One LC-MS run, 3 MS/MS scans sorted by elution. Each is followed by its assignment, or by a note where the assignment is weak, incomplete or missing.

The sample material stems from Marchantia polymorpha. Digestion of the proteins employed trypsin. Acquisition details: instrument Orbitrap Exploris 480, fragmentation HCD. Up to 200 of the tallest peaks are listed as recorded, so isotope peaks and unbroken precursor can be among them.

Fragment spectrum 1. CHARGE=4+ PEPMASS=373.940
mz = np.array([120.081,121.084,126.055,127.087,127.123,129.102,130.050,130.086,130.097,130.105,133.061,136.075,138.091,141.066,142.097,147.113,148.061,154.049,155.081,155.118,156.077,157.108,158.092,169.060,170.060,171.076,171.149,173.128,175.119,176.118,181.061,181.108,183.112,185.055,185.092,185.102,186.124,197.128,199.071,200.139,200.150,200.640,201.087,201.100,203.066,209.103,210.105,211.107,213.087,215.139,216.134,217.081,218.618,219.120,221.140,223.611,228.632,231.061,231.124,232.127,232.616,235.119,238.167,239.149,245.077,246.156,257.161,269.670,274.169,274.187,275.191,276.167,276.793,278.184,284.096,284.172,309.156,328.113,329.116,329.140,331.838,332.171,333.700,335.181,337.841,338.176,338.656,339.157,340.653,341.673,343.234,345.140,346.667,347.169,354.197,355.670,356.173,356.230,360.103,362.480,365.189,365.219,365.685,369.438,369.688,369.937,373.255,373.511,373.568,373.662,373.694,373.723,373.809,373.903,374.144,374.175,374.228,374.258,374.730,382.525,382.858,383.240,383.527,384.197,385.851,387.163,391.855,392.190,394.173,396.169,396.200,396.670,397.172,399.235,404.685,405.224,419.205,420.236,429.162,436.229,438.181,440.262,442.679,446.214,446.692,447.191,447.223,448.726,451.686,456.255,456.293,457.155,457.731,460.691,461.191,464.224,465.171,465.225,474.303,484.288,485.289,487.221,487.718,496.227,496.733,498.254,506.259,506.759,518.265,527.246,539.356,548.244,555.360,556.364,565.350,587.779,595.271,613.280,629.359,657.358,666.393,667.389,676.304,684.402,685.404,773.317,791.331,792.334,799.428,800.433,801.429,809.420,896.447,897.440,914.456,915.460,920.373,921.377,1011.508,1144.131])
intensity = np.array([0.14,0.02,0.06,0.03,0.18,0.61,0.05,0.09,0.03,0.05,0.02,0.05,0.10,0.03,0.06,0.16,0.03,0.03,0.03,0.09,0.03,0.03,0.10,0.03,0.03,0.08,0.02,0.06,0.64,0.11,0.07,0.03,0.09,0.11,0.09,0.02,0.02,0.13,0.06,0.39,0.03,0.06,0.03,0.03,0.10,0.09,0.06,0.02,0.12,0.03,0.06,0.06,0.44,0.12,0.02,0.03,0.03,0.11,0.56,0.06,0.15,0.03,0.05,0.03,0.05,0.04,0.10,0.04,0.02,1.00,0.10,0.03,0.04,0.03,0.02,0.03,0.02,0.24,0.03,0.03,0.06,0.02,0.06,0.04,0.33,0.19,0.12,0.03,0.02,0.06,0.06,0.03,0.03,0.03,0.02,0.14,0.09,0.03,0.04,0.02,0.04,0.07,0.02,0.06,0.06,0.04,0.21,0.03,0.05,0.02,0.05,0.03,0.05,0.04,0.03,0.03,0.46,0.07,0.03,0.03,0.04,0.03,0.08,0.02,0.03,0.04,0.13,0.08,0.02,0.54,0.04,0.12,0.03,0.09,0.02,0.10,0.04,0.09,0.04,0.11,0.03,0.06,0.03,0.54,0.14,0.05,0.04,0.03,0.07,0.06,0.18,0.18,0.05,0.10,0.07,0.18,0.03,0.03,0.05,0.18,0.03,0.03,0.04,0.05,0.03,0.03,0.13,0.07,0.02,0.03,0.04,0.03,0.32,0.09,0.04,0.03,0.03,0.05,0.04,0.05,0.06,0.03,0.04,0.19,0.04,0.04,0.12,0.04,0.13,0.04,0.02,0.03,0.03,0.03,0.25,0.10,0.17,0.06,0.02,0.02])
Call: ESKHPDDEVT(-h2o)VVR
Confidence: 0.25
Alternatives: ESKHPDD(-h2o)EVTVVR (confidence 0.20); ESKHPD(-h2o)DEVTVVR (confidence 0.20); ESKHPDDE(-h2o)VTVVR (confidence 0.10)
The site of the modification is ambiguous.
Marked peaks, assuming the first:
y1-H2O 157.108
y1-NH3 158.092
y1 175.119
b2-H2O 199.071
b2 217.081
b4-H2O++ 232.616
y2-NH3 257.161
y5-NH3++ 269.670
y2 274.187
y2 isotope 275.191
y5++ 278.184
int(PDD) 328.113
int(PDD) isotope 329.116
y6-H2O++ 333.700
b6-H2O++ 338.656
b6-H2O++ isotope 339.157
y3-NH3 356.230
int(DDE) 360.103
prec-H2O++++ 369.438
prec-H2O++++ isotope 369.688
prec-H2O++++ 2nd isotope 369.937
y10+++ 383.527
b7-H2O++ 396.169
b7-H2O++ isotope 396.670
b7-H2O++ 2nd isotope 397.172
y8-H2O++ 448.726
y4 456.293
int(PDDE) 457.155
y8++ 457.731
b8-H2O++ 460.691
b8-H2O++ isotope 461.191
b4-H2O 464.224
int(HPDD) 465.171
b4-H2O isotope 465.225
prec+++ 498.254
y9++ 506.259
y9++ isotope 506.759
y5 555.360
y5 isotope 556.364
y6-H2O 666.393
b6-H2O 676.304
y6 684.402
y6 isotope 685.404
b7-H2O 791.331
b7-H2O isotope 792.334
y7 799.428
y7 isotope 800.433
y8-H2O 896.447
y8 914.456
y8 isotope 915.460
b8-H2O 920.373
b8-H2O isotope 921.377
y9 1011.508

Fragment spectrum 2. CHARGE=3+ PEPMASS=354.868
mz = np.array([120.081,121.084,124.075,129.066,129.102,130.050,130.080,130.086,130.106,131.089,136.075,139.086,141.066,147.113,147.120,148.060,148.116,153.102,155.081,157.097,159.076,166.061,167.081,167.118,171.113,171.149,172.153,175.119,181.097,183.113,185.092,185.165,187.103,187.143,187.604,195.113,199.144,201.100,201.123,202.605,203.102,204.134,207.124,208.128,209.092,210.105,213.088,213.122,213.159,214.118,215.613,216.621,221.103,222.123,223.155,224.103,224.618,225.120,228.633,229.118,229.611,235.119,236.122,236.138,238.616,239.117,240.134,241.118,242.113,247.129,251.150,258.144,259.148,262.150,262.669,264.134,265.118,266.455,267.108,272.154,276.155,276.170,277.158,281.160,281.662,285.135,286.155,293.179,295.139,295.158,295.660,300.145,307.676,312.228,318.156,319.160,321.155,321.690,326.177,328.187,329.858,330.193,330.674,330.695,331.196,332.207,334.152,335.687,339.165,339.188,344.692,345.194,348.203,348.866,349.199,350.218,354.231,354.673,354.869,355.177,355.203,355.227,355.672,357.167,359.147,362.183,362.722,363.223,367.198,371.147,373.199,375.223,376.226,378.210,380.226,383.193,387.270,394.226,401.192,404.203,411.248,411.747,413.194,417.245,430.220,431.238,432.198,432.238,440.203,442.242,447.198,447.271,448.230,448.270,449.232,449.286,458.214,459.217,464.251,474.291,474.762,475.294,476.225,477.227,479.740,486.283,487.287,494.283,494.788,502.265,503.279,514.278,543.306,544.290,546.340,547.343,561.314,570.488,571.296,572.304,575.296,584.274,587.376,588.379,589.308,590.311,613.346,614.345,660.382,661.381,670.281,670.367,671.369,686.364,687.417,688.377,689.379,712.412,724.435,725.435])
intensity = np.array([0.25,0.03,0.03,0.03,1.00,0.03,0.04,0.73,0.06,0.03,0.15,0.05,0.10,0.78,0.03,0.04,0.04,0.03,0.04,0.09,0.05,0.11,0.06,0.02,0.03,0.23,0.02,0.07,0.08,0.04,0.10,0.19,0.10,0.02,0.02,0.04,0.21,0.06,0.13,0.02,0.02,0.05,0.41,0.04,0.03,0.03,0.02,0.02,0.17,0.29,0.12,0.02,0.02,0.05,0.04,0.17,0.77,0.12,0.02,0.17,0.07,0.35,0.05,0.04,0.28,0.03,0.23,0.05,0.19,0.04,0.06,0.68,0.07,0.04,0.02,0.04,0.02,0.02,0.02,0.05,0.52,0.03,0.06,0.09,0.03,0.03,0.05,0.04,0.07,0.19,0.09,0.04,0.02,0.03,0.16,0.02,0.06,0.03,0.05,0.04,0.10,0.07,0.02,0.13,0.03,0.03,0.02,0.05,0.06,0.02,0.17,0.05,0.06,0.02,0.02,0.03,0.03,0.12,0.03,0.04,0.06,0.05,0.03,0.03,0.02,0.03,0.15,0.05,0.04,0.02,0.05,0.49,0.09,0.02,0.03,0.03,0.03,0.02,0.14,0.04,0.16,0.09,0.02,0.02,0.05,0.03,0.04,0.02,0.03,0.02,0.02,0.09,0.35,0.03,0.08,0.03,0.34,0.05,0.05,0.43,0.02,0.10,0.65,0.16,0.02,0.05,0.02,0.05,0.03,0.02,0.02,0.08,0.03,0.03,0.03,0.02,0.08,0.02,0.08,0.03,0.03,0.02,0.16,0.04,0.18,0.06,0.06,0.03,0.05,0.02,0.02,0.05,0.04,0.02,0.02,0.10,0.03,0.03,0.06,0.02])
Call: GTT(-h2o)PHIVVEK
Confidence: 0.75
Alternatives: GT(-h2o)TPHIVVEK (confidence 0.10)
The site of the modification is ambiguous.
Organism: Marchantia polymorpha
Marked peaks, assuming the first:
y1-H2O 129.102
y1-NH3 130.086
y1-NH3 isotope 131.089
b2-H2O 141.066
y1 147.113
y1 isotope 148.116
int(T(-h2o)P-CO) 153.102
int(TT(-h2o)-CO) 157.097
b2 159.076
int(TT(-h2o)-H2O) 167.081
int(VV-CO) 171.149
int(VV-CO) isotope 172.153
int(T(-h2o)P) 181.097
int(TT(-h2o)) 185.092
int(IV-CO) 185.165
int(VV) 199.144
int(VE-CO) 201.123
int(PH-CO) 207.124
int(PH-CO) isotope 208.128
int(IV) 213.159
a3 214.118
int(HI-CO) 223.155
b3-H2O 224.103
int(VE) 229.118
b5-H2O++ 229.611
int(PH) 235.119
int(PH) isotope 236.122
b5++ 238.616
b5++ isotope 239.117
b3 242.113
int(HI) 251.150
y2-H2O 258.144
y2-H2O isotope 259.148
y2 276.155
y2 isotope 277.158
b6-H2O++ 286.155
b6++ 295.158
b6++ isotope 295.660
int(T(-h2o)PH-H2O) 300.145
int(IVV) 312.228
int(T(-h2o)PH) 318.156
int(T(-h2o)PH) isotope 319.160
b4-H2O 321.155
int(VVE) 328.187
b7-H2O++ 335.687
b4 339.165
b7++ 344.692
b7++ isotope 345.194
int(PHI) 348.203
prec-H2O+++ 348.866
prec-H2O+++ isotope 349.199
int(HIV) 350.218
prec+++ 354.869
y6++ 362.722
y6++ isotope 363.223
y3 375.223
y3 isotope 376.226
b8++ 394.226
y7++ 411.248
y7++ isotope 411.747
int(T(-h2o)PHI) 431.238
int(PHIV) 447.271
a5 448.230
int(PHIV) isotope 448.270
a5 isotope 449.232
int(HIVV) 449.286
b5-H2O 458.214
b5-H2O isotope 459.217
y4 474.291
y4 isotope 475.294
b5 476.225
b5 isotope 477.227
y9-H2O++ 494.283
y9-H2O++ isotope 494.788
int(PHIVV) 546.340
int(PHIVV) isotope 547.343
a6 561.314
b6-H2O 571.296
b6-H2O isotope 572.304
y5 587.376
y5 isotope 588.379
b6 589.308
b6 isotope 590.311
a7 660.382
a7 isotope 661.381
b7-H2O 670.367
b7-H2O isotope 671.369
b7 688.377
b7 isotope 689.379
y6 724.435
y6 isotope 725.435

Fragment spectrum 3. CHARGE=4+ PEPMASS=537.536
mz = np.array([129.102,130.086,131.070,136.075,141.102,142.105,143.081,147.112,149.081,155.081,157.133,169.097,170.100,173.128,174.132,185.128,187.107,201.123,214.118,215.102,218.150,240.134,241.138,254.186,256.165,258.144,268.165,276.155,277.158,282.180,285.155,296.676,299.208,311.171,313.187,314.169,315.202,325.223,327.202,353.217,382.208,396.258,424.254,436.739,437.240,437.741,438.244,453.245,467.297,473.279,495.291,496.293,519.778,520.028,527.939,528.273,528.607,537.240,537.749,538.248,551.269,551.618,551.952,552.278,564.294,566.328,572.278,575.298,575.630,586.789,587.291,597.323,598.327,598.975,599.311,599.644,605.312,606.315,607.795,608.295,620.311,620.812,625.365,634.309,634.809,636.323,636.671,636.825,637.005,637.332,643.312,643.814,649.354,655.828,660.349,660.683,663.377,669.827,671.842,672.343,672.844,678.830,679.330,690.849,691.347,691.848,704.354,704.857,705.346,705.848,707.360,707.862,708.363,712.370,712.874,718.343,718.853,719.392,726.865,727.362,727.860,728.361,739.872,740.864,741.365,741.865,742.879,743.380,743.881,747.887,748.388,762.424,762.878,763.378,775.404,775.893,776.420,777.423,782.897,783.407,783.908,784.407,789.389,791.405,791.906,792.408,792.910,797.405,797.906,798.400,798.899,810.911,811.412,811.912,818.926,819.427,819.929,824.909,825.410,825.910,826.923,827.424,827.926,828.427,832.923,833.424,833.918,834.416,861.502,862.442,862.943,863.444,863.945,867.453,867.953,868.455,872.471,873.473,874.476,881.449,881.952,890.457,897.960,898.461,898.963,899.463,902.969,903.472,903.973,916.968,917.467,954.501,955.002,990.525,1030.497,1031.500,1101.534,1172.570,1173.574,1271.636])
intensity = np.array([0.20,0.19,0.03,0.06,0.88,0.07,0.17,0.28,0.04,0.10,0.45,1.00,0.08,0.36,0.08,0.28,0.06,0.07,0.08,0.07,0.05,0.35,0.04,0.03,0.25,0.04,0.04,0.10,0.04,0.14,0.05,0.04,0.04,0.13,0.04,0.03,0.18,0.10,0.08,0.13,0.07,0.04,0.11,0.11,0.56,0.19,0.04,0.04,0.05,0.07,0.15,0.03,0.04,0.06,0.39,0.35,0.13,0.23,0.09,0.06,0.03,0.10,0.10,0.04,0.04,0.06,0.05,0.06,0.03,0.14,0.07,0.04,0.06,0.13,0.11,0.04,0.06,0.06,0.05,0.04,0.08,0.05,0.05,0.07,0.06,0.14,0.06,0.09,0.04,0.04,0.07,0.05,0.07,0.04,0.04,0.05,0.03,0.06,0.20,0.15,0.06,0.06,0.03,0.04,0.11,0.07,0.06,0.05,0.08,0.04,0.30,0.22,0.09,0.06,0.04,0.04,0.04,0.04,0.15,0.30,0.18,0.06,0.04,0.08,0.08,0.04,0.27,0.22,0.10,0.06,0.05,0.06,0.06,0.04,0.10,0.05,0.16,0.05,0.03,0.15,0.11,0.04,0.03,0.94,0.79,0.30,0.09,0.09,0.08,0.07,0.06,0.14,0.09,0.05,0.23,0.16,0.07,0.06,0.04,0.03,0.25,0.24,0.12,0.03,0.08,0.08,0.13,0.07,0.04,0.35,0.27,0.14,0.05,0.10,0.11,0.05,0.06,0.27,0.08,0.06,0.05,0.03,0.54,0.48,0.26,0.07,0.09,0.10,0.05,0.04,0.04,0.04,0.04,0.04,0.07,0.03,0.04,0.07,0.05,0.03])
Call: none found